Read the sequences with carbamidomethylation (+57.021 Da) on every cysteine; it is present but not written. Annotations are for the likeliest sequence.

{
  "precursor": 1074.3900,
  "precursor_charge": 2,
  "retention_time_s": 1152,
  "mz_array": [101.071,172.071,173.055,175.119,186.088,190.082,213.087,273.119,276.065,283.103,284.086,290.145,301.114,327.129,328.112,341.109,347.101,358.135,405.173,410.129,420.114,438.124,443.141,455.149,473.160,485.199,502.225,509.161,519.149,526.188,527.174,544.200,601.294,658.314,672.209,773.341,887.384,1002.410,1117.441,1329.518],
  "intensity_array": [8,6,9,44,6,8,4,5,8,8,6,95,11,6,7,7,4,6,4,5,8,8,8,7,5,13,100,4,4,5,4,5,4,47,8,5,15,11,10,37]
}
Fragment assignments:
502.225: y4
290.145: y2
658.314: y6
175.119: y1
1329.518: y12
887.384: y8
485.199: y4-NH3
1002.410: y9
301.114: b3
1117.441: y10
173.055: b2
443.141: int DPDD
101.071: imm. Q
672.209: int PDDDND
276.065: int CD
283.103: b3-H2O
328.112: int DPD
455.149: b5-H2O
341.109: b4-NH3
284.086: b3-NH3
358.135: b4
186.088: int GQ
544.200: b6
526.188: b6-H2O
273.119: a3
773.341: y7
473.160: b5
347.101: int DAC
601.294: y5
405.173: y3
213.087: int DP
527.174: b6-NH3
Assignment: DGQGDACDPDDDNDGVPDDR
Assignment confidence: high
Modifications: only the fixed ones; Mass error: +1.7 ppm; Share of listed intensity explained: 92%; Cleavages seen: 16 of 19; Protein's organism: Homo sapiens; Stretches of unproven order: D1-G2, C7-D8, P9-D10

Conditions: Sampled organism(s): Homo sapiens. Supernatant proteins of IL-1beta-stimulated fibroblasts digested for bottom-up data-dependent LC-MS/MS on a Q Exactive Orbitrap; MaxQuant label-free quantification. Recorded for this sample: material: cell culture supernatant; extract: secreted protein fraction; treatment: interleukin 1-beta; method: data-dependent LC-MS/MS, Q Exactive, label-free. Proteolysis: trypsin. Precursor fragmentation: HCD.